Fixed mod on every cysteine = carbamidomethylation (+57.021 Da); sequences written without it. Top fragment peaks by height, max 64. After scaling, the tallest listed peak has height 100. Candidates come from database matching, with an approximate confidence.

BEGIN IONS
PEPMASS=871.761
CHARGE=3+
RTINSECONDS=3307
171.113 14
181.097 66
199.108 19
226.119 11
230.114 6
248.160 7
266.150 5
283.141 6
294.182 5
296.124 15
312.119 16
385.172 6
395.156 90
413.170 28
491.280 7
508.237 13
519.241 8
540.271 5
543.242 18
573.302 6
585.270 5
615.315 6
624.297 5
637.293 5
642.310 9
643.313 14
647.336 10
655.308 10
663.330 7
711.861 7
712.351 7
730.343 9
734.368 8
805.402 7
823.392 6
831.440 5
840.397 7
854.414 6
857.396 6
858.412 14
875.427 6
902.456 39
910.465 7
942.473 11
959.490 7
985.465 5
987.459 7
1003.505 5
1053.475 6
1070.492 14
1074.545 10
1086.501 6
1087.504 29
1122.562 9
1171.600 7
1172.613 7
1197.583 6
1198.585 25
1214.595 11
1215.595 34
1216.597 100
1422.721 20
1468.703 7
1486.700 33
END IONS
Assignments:
y2 248.160
y4 491.280
y6 663.330
y7 734.368
y8 805.402
y9 902.456
y10 1003.505
y11 1074.545
y15-64 1422.721
y15-18 1468.703
Proposed sequence: ASLGPQLGAQGM[Oxidation]PPAM[Oxidation]ATPAAGDKDTK
ID confidence: possible
Close rivals: ASIGPQLGAQGM[Oxidation]PPAM[Oxidation]ATPAAGDKDTK [unlikely]
Mass alone cannot separate the I and L versions.
Observed mass: 2612.261 Da

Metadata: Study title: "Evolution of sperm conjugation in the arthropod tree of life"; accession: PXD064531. Experimental condition: organism: Cuerna striata; material: spermatostyles (pooled from several males); extract: SDS-PAGE gel slice, in-gel tryptic digest; fraction: gel slice 2. The proteins were cleaved with trypsin. Acquisition was done on Orbitrap Fusion Lumos.